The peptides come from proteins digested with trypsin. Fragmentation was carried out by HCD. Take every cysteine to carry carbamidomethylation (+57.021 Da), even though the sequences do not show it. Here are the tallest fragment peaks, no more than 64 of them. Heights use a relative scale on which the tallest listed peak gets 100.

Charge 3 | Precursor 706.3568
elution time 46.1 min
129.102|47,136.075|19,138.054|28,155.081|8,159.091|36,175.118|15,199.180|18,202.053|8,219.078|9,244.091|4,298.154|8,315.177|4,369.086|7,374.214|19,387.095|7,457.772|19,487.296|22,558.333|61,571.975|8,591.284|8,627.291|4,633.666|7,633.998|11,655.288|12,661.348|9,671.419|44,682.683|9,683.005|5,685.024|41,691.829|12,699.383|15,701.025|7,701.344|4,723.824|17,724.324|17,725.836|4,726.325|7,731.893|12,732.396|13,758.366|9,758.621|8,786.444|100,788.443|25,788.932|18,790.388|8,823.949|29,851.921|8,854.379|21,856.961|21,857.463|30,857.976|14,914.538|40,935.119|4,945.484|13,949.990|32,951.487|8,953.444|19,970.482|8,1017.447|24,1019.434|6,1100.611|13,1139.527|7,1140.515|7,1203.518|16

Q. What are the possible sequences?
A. AM[Oxidation]GEHLAQYWKDIAIAQR, 99%

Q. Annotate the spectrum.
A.
- imm. Y, 136.075
- b2-CH4SO, 155.081
- imm. W, 159.091
- y1, 175.118
- b2, 219.078
- y3, 374.214
- y8^2, 457.772
- y4, 487.296
- y5, 558.333
- b6-CH4SO, 591.284
- a6, 627.291
- y16^3, 633.666
- y16^3 isotope, 633.998
- b6, 655.288
- y6, 671.419
- precursor-CH4SO^3, 685.024
- b12^2, 723.824
- b12^2 isotope, 724.324
- b7, 726.325
- y12^2, 731.893
- y12^2 isotope, 732.396
- y7, 786.444
- y13^2, 788.443
- b8, 854.379
- y14^2, 856.961
- y14^2 isotope, 857.463
- y8, 914.538
- y16^2, 949.990
- b9-CH4SO, 953.444
- b9, 1017.447
- y9, 1100.611
- b10-CH4SO, 1139.527
- b10, 1203.518